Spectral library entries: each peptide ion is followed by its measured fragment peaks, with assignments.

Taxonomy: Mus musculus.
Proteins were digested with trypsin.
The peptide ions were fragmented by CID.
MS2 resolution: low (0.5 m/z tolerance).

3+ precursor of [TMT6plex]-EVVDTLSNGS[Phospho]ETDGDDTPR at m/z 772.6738
272.2 | 4 (y2+)
355.2 | 2
373.2 | 3 (y3+)
376.2 | 3
434.5 | 3
443.0 | 11
488.1 | 3 (y4+)
489.3 | 7
544.2 | 8 (b8++)
545.2 | 3
555.9 | 2
557.2 | 3 (b3+)
572.6 | 3
639.9 | 2
658.1 | 2
659.2 | 2
660.1 | 5 (y6+)
661.1 | 3 (y6+ iso1)
667.2 | 6
668.1 | 2
672.2 | 8
701.5 | 3
704.3 | 3
705.2 | 2
706.2 | 2
707.3 | 34
708.6 | 2
713.3 | 2
714.6 | 10
715.9 | 4
716.7 | 5
718.7 | 2
722.0 | 6
723.0 | 2
723.7 | 100 (y14-H3PO4++)
724.5 | 4
728.1 | 22
730.1 | 3
732.7 | 5
745.9 | 2
748.1 | 8
751.8 | 2
753.5 | 2
755.0 | 8
756.2 | 2
760.7 | 16
761.6 | 4
762.8 | 2
763.7 | 8
828.7 | 4 (b13++)
837.8 | 6
866.1 | 2
876.2 | 4 (y8+)
884.4 | 7
885.3 | 2
886.5 | 16 (b6+)
923.4 | 2 (b16-H3PO4++)
958.5 | 3
973.4 | 7 (b7+)
1014.2 | 3
1022.9 | 15 (b17++)
1056.3 | 4
1333.6 | 2
1432.5 | 2
Posterior probability: 0.85
Runners-up: [TMT6plex]-EVVDTLSNGSET[Phospho]DGDDTPR (0.10)